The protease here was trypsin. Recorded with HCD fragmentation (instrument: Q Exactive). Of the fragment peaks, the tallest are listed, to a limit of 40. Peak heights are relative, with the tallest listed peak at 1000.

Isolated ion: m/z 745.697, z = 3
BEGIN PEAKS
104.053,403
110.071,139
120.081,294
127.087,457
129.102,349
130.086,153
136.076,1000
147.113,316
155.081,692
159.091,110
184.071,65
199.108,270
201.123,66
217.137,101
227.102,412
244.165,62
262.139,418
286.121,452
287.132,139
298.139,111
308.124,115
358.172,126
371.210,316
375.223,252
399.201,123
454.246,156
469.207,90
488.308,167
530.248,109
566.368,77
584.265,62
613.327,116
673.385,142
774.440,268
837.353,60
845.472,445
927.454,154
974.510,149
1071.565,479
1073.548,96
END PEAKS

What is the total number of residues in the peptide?
It contains 21 residues.

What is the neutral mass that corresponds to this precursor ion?
Result 2234.069 Da; calc: (m/z − 1.00728) × 3.

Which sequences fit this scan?
1. GPMIMSGYVNNPEATNALIDK: 99%

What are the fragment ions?
| m/z | ion |
|---|---|
| 104.053 | imm. M |
| 127.087 | a2 |
| 129.102 | y1-H2O |
| 130.086 | y1-NH3 |
| 136.076 | imm. Y |
| 147.113 | y1 |
| 155.081 | b2 |
| 199.108 | int. PE-CO |
| 227.102 | int. PE |
| 262.139 | y2 |
| 286.121 | b3 |
| 287.132 | int. ATN |
| 298.139 | int. PEA |
| 308.124 | int. SGY |
| 358.172 | int. ATNA |
| 371.210 | a4 |
| 375.223 | y3 |
| 399.201 | b4 |
| 488.308 | y4 |
| 530.248 | b5 |
| 584.265 | int. PEATNA |
| 673.385 | y6 |
| 774.440 | y7 |
| 837.353 | b8 |
| 845.472 | y8 |
| 974.510 | y9 |
| 1071.565 | y10 |

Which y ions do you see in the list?
y1, y2, y3, y4, y6, y7, y8, y9 and y10.

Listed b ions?
b2, b3, b4, b5 and b8.

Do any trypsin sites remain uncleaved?
Missed sites: 0.

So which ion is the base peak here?
The ion imm. Y gives the peak at m/z 136.076; it corresponds to the immonium ion of tyrosine.